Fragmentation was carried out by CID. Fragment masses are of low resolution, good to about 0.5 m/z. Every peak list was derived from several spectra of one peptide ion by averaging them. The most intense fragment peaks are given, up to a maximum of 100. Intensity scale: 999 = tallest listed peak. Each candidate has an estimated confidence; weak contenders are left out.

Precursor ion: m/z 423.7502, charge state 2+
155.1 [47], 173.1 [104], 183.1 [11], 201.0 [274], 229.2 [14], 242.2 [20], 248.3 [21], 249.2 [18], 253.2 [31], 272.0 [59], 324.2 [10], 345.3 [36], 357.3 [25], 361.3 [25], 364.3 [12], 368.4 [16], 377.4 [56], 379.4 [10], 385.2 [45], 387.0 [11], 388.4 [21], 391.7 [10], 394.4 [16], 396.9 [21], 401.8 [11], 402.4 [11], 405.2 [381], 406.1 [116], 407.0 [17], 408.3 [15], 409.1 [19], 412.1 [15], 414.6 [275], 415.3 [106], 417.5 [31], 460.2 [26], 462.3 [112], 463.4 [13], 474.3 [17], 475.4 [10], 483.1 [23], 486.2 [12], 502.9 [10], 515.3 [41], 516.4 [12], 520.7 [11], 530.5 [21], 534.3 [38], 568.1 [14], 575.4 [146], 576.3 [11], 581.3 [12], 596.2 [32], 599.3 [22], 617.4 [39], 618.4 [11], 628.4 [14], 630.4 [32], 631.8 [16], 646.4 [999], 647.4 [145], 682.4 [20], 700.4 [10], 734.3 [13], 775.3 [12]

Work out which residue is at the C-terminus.
K, that is, lysine.

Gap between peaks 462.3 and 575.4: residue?
A difference of 113.1 is observed; it matches leucine or isoleucine (L/I), residue mass 113.1.

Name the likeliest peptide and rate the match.
AEALTITK [99%]

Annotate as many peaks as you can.
646.4: y6, 414.6: precursor-H2O^2, 201.0: b2, 575.4: y5, 647.4: y6+i, 462.3: y4, 173.1: a2, 272.0: b3, 385.2: b4, 361.3: y3, 357.3: a4, 599.3: b6, 248.3: y2, 388.4: y7^2, 682.4: b7-H2O, 463.4: y4+i, 576.3: y5+i

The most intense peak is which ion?
The ion y6 accounts for m/z 646.4: the last 6 residues (ALTITK), charge 1+.

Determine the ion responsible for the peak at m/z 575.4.
m/z: 575.4 | Ion: y5 | Description: the last 5 residues (LTITK), charge 1+

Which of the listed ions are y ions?
y2, y3, y4, y5, y6 and y7.